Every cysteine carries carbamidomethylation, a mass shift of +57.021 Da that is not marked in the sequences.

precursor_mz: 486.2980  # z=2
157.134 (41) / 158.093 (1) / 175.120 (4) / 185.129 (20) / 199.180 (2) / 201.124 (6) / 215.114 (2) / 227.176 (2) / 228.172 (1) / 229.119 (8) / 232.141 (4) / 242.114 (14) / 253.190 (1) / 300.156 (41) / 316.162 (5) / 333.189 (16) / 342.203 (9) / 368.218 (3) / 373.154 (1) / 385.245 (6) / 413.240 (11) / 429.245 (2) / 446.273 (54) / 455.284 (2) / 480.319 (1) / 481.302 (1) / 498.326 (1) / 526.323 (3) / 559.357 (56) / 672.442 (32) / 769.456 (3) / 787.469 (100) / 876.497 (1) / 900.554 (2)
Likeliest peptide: ALDLLITGR
Estimated confidence: very strong
Molecular formula: C43H78N12O13; Precursor error: +0.3 ppm; Bond coverage: 8 of 8; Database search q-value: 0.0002; Precursor neutral mass: 970.581 Da; Stretches of unproven order: none
Annotated peaks: 175.120: y(1) | 232.141: y(2) | 333.189: y(3) | 446.273: y(4) | 559.357: y(5) | 672.442: y(6) | 787.469: y(7) | 900.554: y(8) | 185.129: b(2) | 300.156: b(3) | 413.240: b(4) | 526.323: b(5) | 158.093: y(1)-NH3 | 215.114: y(2)-NH3 | 316.162: y(3)-NH3 | 429.245: y(4)-NH3 | 769.456: y(7)-H2O | 157.134: a(2) | 385.245: a(4) | 498.326: a(5) | 199.180: int. LL-CO | 201.124: int. LD-CO | 227.176: int. LL | 229.119: int. LD | 342.203: int. LDL | 455.284: int. LDLL

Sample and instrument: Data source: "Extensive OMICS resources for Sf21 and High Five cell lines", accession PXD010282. The study covers Spodoptera frugiperda and Trichoplusia ni. The sample: strain: High Five; material: cells; extract: tryptic peptides, high pH reversed-phase prefractionated; method: MaxQuant Andromeda peak list, HCD FTMS. Protease for the digest: trypsin. Charge deconvolution was applied to those fragments whose charge was readable.